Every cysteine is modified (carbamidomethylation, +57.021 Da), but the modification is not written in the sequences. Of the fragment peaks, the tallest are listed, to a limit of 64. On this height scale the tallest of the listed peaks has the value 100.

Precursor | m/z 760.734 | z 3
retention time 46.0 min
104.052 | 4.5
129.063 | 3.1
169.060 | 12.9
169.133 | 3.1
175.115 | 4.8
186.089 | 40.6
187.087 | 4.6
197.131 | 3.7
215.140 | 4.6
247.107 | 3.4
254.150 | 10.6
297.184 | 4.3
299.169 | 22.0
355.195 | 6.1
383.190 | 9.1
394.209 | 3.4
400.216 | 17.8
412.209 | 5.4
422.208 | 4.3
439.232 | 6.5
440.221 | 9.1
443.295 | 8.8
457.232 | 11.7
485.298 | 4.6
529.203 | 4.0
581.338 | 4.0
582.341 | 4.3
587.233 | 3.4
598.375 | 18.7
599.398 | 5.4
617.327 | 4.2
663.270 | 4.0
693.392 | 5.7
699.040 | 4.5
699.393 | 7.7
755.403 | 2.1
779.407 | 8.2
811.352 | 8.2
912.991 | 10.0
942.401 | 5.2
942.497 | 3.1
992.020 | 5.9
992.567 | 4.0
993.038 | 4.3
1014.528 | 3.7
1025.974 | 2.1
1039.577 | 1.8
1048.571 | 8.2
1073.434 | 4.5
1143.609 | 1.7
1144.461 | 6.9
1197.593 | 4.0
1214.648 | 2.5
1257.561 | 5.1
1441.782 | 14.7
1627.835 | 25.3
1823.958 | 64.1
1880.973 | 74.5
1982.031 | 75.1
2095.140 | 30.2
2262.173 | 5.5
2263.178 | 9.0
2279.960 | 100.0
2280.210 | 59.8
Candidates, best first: not identified
Measured neutral mass: 2279.180 Da

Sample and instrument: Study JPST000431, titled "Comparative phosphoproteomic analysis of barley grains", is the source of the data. The sample: organism: Hordeum vulgare; material: seed embryo; extract: phosphopeptide enrichment (HAMMOC). Cleavage enzyme: trypsin. Spectra were acquired on TripleTOF 5600.